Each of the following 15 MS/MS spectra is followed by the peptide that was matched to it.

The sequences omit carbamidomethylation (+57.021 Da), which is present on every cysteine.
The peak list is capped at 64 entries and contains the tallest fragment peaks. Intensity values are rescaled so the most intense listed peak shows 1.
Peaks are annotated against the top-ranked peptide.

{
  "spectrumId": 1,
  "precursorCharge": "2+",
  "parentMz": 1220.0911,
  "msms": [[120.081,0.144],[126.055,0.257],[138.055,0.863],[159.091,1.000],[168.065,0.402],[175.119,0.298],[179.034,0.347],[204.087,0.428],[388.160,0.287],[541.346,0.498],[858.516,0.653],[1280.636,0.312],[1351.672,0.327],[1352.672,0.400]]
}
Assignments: y1 at 175.119 | y5 at 541.346 | y8 at 858.516 | y11 at 1280.636 | y12 at 1351.672 | b3 at 388.160 | imm(F) at 120.081 | imm(W) at 159.091 | y12 13C at 1352.672
Best hit: NSWSTVEANVACFDLGFPLGVR 0.90

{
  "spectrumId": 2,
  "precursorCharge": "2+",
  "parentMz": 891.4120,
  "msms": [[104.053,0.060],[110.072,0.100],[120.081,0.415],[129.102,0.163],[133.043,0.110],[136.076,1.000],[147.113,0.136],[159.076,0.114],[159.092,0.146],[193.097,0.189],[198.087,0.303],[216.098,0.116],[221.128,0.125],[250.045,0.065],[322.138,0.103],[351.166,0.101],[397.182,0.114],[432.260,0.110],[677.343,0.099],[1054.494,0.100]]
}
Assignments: y1 at 147.113 | y3 at 432.260 | y5 at 677.343 | y8 at 1054.494 | b2 at 159.076 | b3 at 216.098 | y1-H2O at 129.102 | b3-H2O at 198.087 | int GYT at 322.138 | imm(M) at 104.053 | imm(F) at 120.081 | imm(Y) at 136.076 | imm(W) at 159.092
Best hit: ASGYTFTDYVMNWVK 0.90

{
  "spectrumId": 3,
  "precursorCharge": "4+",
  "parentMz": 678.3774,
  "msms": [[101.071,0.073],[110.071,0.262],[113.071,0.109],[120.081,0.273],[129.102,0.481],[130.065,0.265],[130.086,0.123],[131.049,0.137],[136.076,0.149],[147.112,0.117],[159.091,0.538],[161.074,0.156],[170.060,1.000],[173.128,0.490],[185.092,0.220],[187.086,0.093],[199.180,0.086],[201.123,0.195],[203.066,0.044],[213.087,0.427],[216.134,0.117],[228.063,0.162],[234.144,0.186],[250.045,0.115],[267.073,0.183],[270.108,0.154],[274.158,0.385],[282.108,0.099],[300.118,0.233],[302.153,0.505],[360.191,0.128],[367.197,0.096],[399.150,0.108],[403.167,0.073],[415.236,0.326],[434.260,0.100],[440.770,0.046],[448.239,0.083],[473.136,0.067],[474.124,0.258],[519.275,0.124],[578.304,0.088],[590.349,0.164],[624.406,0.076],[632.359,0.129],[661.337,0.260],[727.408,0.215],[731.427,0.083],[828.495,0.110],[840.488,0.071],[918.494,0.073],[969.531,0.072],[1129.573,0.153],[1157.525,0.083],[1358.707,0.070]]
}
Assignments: y1 at 147.112 | y2 at 234.144 | y4 at 434.260 | y6 at 590.349 | y7 at 727.408 | y8 at 840.488 | y9 at 969.531 | y10 2+ at 578.304 | b2 at 216.134 | b7 at 828.495 | y1-H2O at 129.102 | y1-NH3 at 130.086 | b6-H2O at 624.406 | int PDS-H2O at 282.108 | int PDS at 300.118 | imm(H) at 110.071 | imm(W) at 159.091
Best hit: SKLLTVWLPDSLTTWEIHGVSLSK 0.90

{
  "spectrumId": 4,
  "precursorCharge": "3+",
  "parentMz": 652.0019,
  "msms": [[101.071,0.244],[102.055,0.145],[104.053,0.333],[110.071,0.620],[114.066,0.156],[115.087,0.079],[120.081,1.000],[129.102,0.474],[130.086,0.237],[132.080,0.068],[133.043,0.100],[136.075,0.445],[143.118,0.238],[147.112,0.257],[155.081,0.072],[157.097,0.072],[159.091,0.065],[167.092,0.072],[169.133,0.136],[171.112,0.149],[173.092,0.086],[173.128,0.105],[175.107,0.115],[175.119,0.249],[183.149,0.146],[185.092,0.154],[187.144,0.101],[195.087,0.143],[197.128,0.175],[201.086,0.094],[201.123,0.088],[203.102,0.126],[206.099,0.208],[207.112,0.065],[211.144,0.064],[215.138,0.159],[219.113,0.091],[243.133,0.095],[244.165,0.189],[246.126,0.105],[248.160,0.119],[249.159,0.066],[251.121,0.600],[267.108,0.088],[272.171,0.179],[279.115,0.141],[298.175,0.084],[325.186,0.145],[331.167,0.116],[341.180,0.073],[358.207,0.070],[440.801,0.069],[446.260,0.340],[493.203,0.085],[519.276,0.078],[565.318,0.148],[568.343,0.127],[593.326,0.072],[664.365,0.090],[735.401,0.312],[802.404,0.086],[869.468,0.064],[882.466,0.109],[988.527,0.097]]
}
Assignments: y1 at 175.119 | y2 at 272.171 | y5 at 565.318 | b2 at 197.128 | a2 at 169.133 | imm(Q) at 101.071 | imm(E) at 102.055 | imm(H) at 110.071 | imm(F) at 120.081 | imm(C(cam)) at 133.043
Best hit: VPLGHEAIFQCHGHVPR 0.90

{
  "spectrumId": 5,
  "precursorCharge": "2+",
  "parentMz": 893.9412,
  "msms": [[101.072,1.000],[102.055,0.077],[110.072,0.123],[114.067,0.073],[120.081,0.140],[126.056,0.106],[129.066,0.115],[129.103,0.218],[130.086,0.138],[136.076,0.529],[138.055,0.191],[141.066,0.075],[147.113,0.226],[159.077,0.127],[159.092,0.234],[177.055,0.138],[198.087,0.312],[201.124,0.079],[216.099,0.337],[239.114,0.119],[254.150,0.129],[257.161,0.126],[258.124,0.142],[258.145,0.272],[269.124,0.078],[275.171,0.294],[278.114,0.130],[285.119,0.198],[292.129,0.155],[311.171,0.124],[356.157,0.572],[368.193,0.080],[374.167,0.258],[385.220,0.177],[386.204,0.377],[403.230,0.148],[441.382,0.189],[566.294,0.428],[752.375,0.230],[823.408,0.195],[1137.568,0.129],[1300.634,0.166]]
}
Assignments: y1 at 147.113 | y2 at 275.171 | y3 at 403.230 | y4 at 566.294 | y5 at 752.375 | y6 at 823.408 | y9 at 1137.568 | y10 at 1300.634 | b2 at 159.077 | b4 at 374.167 | y1-H2O at 129.103 | y1-NH3 at 130.086 | y2-H2O at 257.161 | y2-NH3 at 258.145 | y3-H2O at 385.220 | y3-NH3 at 386.204 | b2-H2O at 141.066 | b3-H2O at 269.124 | b4-H2O at 356.157 | int SQ-H2O at 198.087 | int SI at 201.124 | int SQ at 216.099 | int AW at 258.124 | int YN at 278.114 | int YQ at 292.129 | imm(Q) at 101.072 | imm(Y) at 136.076 | imm(W) at 159.092
Best hit: ASQSIYNSLAWYQQK 0.99

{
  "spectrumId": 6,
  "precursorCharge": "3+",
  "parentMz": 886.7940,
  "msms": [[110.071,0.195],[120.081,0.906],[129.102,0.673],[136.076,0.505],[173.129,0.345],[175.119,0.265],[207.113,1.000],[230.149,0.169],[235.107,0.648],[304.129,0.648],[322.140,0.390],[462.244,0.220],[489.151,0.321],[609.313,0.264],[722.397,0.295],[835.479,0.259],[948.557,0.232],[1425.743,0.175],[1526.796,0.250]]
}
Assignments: y1 at 175.119 | y3 at 462.244 | y4 at 609.313 | y5 at 722.397 | y6 at 835.479 | y7 at 948.557 | y11 at 1425.743 | y12 at 1526.796 | b2 at 235.107 | b3 at 322.140 | b3-H2O at 304.129 | a2 at 207.113 | int TK at 230.149 | imm(F) at 120.081 | imm(Y) at 136.076
Best hit: SFSIFSYATKTSFNEILLFWTR 0.90

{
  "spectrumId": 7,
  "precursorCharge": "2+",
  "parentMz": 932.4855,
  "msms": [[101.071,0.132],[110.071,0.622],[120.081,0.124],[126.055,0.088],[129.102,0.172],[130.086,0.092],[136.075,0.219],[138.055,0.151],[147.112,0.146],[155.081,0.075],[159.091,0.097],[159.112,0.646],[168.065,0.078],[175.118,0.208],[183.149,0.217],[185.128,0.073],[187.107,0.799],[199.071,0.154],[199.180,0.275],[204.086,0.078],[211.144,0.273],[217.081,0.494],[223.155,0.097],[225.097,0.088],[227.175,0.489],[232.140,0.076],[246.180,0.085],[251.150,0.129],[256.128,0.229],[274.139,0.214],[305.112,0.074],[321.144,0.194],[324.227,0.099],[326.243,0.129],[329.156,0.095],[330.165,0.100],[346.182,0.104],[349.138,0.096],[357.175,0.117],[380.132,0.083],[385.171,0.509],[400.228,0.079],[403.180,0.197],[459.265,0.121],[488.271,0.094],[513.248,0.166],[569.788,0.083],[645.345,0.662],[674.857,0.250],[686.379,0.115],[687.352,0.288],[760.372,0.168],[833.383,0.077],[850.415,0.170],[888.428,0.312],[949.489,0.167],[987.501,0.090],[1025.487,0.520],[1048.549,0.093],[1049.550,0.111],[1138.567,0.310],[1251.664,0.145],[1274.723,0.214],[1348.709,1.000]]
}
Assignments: y1 at 175.118 | y2 at 232.140 | y3 at 346.182 | y4 at 459.265 | y5 at 645.345 | y6 at 760.372 | y7 at 888.428 | y8 at 1025.487 | y8 2+ at 513.248 | y9 at 1138.567 | y9 2+ at 569.788 | y10 at 1251.664 | y11 at 1348.709 | y11 2+ at 674.857 | b2 at 187.107 | b3 at 274.139 | b4 at 403.180 | y3-NH3 at 329.156 | b3-H2O at 256.128 | b4-H2O at 385.171 | a2 at 159.112 | int LP-CO at 183.149 | int SE-H2O at 199.071 | int IL-CO at 199.180 | int LP at 211.144 | int SE at 217.081 | int LH-CO at 223.155 | int IL at 227.175 | int LH at 251.150 | int LPI at 324.227 | int SEL at 330.165 | imm(Q) at 101.071 | imm(H) at 110.071 | imm(W) at 159.091
Best hit: SVSELPILHQDWLNGR 0.99

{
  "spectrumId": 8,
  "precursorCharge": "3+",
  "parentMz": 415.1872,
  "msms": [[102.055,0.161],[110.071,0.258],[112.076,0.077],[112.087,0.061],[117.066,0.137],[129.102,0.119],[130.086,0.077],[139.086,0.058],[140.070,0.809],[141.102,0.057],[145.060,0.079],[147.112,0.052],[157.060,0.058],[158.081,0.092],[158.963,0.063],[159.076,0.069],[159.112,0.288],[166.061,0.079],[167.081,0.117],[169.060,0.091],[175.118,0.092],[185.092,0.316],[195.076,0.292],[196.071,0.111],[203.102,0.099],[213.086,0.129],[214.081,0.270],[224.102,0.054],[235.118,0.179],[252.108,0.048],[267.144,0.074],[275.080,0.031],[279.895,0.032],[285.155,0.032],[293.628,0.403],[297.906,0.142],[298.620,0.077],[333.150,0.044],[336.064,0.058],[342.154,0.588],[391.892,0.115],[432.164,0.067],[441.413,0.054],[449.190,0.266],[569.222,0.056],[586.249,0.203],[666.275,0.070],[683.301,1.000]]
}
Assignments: y1 at 175.118 | y3 at 449.190 | y4 at 586.249 | y4 2+ at 293.628 | y5 at 683.301 | y5 2+ at 342.154 | y3-NH3 at 432.164 | y4-NH3 at 569.222 | y5-NH3 at 666.275 | b2-H2O at 213.086 | a1 at 102.055 | a2 at 203.102 | int GS-CO at 117.066 | int GS at 145.060 | int TG at 159.076 | int PH at 235.118 | int HN at 252.108 | int NC at 275.080 | imm(H) at 110.071 | imm(R-NH3) at 112.087
Best hit: ETGSSVPHNCR 0.90

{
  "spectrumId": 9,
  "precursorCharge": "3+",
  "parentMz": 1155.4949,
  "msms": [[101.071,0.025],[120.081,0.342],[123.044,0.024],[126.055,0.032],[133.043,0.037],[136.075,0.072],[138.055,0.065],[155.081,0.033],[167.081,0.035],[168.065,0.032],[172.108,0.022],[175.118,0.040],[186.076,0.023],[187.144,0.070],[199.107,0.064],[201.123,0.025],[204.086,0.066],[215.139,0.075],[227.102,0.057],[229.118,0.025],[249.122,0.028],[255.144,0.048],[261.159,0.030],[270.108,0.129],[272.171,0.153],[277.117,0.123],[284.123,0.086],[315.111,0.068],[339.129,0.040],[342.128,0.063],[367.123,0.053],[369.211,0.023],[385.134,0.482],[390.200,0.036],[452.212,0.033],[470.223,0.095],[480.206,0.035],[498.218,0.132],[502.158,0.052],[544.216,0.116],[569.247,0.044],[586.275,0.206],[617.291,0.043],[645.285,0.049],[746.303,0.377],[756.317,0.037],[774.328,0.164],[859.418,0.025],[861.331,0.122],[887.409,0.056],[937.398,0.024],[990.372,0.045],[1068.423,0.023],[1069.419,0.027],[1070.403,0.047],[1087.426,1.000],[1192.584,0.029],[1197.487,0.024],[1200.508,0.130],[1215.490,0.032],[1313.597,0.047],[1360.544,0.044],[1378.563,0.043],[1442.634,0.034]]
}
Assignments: y1 at 175.118 | y2 at 272.171 | y5 at 586.275 | y6 at 746.303 | y7 at 861.331 | y8 at 990.372 | y9 at 1087.426 | y9 2+ at 544.216 | y10 at 1200.508 | y11 at 1313.597 | y12 at 1442.634 | b2 at 215.139 | b10 at 1068.423 | b11 at 1215.490 | b12 at 1378.563 | y2-NH3 at 255.144 | y5-NH3 at 569.247 | y9-H2O at 1069.419 | y9-NH3 at 1070.403 | b11-H2O at 1197.487 | b12-H2O at 1360.544 | a2 at 187.144 | int PG at 155.081 | int PE-CO at 199.107 | int DL-CO at 201.123 | int PE at 227.102 | int DL at 229.118 | int EF-CO at 249.122 | int LF at 261.159 | int PGD at 270.108 | int EF at 277.117 | int CPG at 315.111 | int PED at 342.128 | int PGDD at 385.134 | int LFE at 390.200 | int PGDDL at 498.218 | int PEDC at 502.158 | int PGDDLF at 645.285 | imm(F) at 120.081 | imm(C(cam)) at 133.043 | imm(Y) at 136.075
Best hit: TIAGFSDSCEFYPGDDLFELLPEDCPGCPR 0.90

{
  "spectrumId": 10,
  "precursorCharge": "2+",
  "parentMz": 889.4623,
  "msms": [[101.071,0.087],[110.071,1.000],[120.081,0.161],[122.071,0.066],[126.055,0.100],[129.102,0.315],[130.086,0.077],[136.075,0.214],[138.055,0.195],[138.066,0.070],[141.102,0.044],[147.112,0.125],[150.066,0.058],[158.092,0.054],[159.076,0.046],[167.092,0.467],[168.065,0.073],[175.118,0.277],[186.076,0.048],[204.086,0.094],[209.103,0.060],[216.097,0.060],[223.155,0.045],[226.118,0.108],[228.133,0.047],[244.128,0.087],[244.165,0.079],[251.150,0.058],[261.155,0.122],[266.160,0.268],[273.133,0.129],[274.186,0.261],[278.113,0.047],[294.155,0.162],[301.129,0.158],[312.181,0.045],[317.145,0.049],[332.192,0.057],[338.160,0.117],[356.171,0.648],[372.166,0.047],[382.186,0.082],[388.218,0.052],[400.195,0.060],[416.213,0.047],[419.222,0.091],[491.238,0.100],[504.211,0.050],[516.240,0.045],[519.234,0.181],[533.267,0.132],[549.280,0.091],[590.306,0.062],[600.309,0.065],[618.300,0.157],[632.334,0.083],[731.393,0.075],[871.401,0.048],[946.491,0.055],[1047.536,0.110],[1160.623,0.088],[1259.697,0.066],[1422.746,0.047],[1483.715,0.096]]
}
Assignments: y1 at 147.112 | y2 at 261.155 | y3 at 332.192 | y4 at 419.222 | y5 at 533.267 | y6 at 632.334 | y9 at 946.491 | y11 at 1160.623 | y12 at 1259.697 | y13 at 1422.746 | b3 at 356.171 | b4 at 519.234 | b5 at 618.300 | b6 at 731.393 | y1-H2O at 129.102 | y1-NH3 at 130.086 | y2-NH3 at 244.128 | y5-NH3 at 516.240 | b3-H2O at 338.160 | a4 at 491.238 | a5 at 590.306 | int SA at 159.076 | int AH at 209.103 | int SQ at 216.097 | int QV at 228.133 | int HY-CO at 273.133 | int HY at 301.129 | int TSQ at 317.145 | int AHY at 372.166 | int HYV at 400.195 | int TSQV at 416.213 | imm(Q) at 101.071 | imm(H) at 110.071 | imm(F) at 120.081 | imm(Y) at 136.075
Best hit: FAHYVITSQVVNSANK 0.99

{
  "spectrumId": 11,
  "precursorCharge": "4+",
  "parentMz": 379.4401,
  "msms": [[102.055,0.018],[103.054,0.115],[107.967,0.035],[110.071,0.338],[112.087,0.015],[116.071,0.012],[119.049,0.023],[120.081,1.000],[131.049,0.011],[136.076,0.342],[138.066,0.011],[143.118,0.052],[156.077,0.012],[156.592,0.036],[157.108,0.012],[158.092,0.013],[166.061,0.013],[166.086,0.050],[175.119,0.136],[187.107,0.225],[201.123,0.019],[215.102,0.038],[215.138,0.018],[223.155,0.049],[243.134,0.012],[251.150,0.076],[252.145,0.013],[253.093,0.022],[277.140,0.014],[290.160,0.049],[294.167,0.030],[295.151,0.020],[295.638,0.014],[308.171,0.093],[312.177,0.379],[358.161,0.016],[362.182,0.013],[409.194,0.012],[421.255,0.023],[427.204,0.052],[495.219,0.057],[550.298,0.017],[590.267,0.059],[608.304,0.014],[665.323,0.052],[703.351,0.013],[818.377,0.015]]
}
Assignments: y1 at 175.119 | y2 at 312.177 | y2 2+ at 156.592 | y3 at 427.204 | y4 at 590.267 | y4 2+ at 295.638 | y5 at 703.351 | y6 at 818.377 | y1-H2O at 157.108 | y1-NH3 at 158.092 | y2-H2O at 294.167 | y2-NH3 at 295.151 | y3-H2O at 409.194 | int LE-CO at 215.138 | int LH-CO at 223.155 | int LE at 243.134 | int LH at 251.150 | int DH at 253.093 | int GLH at 308.171 | int LED at 358.161 | int GLHL at 421.255 | int HLED at 495.219 | imm(E) at 102.055 | imm(H) at 110.071 | imm(R-NH3) at 112.087 | imm(F) at 120.081 | imm(Y) at 136.076
Best hit: FGLHLEDLYDHR 0.99

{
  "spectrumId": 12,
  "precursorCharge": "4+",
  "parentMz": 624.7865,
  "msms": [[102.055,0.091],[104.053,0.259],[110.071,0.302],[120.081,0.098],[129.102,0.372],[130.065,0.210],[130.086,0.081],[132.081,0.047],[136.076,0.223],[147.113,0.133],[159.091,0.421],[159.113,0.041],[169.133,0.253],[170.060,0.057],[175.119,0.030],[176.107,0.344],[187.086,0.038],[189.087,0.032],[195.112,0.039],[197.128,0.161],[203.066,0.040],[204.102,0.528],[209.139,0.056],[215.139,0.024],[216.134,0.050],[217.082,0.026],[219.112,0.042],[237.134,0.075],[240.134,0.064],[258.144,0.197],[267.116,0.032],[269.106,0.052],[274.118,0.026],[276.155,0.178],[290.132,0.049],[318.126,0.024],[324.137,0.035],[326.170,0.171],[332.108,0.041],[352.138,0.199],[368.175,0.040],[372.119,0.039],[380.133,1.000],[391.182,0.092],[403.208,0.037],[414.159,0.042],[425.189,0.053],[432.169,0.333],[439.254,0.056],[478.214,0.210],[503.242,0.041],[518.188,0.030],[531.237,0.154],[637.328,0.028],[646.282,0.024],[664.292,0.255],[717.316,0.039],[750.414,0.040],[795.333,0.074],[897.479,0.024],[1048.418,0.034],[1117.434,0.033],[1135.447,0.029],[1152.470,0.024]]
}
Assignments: y1 at 147.113 | y2 at 276.155 | y3 at 391.182 | y4 at 478.214 | y5 at 664.292 | y6 at 795.333 | b3 at 432.169 | b4 at 531.237 | b5 at 717.316 | b8 at 1048.418 | b9 at 1135.447 | y1-H2O at 129.102 | y1-NH3 at 130.086 | y2-H2O at 258.144 | y3-H2O 2+ at 187.086 | y5-H2O at 646.282 | y5-NH3 2+ at 324.137 | b3-H2O at 414.159 | b9-H2O at 1117.434 | a2 at 267.116 | a4 at 503.242 | int PV-CO at 169.133 | int SE-CO at 189.087 | int PV at 197.128 | int DS at 203.066 | int HV-CO at 209.139 | int SK at 216.134 | int SE at 217.082 | int HV at 237.134 | int MH at 269.106 | int WS at 274.118 | int MW-CO at 290.132 | int MW at 318.126 | int PVE at 326.170 | int SED at 332.108 | int MHV at 368.175 | int PVEL at 439.254 | int WSED at 518.188 | imm(E) at 102.055 | imm(M) at 104.053 | imm(H) at 110.071 | imm(Y) at 136.076 | imm(W) at 159.091
Best hit: YMHVWSEDSKPVELMWSDEK 0.99

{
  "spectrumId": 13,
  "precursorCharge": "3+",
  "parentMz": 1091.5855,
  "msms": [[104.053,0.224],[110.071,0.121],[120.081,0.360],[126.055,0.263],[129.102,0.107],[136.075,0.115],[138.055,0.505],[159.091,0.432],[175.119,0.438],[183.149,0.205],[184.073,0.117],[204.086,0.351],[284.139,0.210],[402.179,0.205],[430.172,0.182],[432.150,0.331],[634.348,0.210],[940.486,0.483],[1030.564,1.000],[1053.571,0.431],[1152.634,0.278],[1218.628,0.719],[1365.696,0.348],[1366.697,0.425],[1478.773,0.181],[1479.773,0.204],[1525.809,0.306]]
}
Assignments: y1 at 175.119 | y6 at 634.348 | y9 at 1030.564 | y11 at 1218.628 | y12 at 1365.696 | y13 at 1478.773 | b9 at 940.486 | b10 at 1053.571 | b11 at 1152.634 | b3-H2O at 184.073 | int PW at 284.139 | imm(M) at 104.053 | imm(H) at 110.071 | imm(F) at 120.081 | imm(W) at 159.091 | y12 13C at 1366.697 | y13 13C at 1479.773
Best hit: GSGFHLDLLLVVGMGGVAALFGMPWLSATTVR 0.90

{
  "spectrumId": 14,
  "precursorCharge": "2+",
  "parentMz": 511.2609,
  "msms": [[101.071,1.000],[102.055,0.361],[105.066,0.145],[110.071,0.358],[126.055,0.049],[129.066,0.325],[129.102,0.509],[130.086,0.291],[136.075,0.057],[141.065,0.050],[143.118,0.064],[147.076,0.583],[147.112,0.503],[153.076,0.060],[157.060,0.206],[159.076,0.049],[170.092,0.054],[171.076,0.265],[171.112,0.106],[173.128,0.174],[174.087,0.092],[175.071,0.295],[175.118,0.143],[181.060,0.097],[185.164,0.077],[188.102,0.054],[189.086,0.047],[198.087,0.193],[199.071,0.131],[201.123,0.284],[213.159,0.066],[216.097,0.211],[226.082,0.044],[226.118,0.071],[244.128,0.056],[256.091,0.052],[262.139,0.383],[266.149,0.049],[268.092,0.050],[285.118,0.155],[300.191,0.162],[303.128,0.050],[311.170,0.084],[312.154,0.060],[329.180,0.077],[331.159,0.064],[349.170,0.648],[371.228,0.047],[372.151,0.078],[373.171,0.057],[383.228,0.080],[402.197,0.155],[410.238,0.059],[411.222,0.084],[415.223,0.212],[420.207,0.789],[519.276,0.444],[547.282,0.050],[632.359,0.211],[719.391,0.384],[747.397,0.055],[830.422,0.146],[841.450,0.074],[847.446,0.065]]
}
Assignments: y1 at 147.112 | y2 at 262.139 | y3 at 349.170 | y4 at 420.207 | y5 at 519.276 | y6 at 632.359 | y7 at 719.391 | y8 at 847.446 | b2 at 175.071 | b3 at 303.128 | y1-H2O at 129.102 | y1-NH3 at 130.086 | y2-H2O at 244.128 | y3-H2O at 331.159 | y4-H2O at 402.197 | y8-NH3 at 830.422 | y8-H2O 2+ at 415.223 | b2-H2O at 157.060 | b3-H2O at 285.118 | b4-H2O at 372.151 | a2 at 147.076 | int AS-H2O at 141.065 | int VA-CO at 143.118 | int AS at 159.076 | int VA at 171.112 | int SL-CO at 173.128 | int LV-CO at 185.164 | int SQ-CO at 188.102 | int SQ-H2O at 198.087 | int SL at 201.123 | int LV at 213.159 | int SQ at 216.097 | int SLV at 300.191 | int QSL-H2O at 311.170 | int QSL at 329.180 | int SLVA at 371.228 | int VASD at 373.171 | imm(Q) at 101.071
Best hit: SSQSLVASDK 0.99

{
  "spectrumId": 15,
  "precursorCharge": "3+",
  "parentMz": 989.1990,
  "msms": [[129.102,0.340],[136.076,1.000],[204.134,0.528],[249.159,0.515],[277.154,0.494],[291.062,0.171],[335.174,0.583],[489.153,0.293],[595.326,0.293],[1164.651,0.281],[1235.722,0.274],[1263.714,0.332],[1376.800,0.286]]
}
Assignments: y2 at 204.134 | y3 at 335.174 | y5 at 595.326 | b2 at 277.154 | b9 at 1164.651 | b10 at 1263.714 | b11 at 1376.800 | y1-H2O at 129.102 | a2 at 249.159 | a10 at 1235.722 | imm(Y) at 136.076
Best hit: YLIFNRPFLVILYSTSSQDILFMGK 0.90

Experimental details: Species of origin: Rattus norvegicus. The proteins had been digested by trypsin.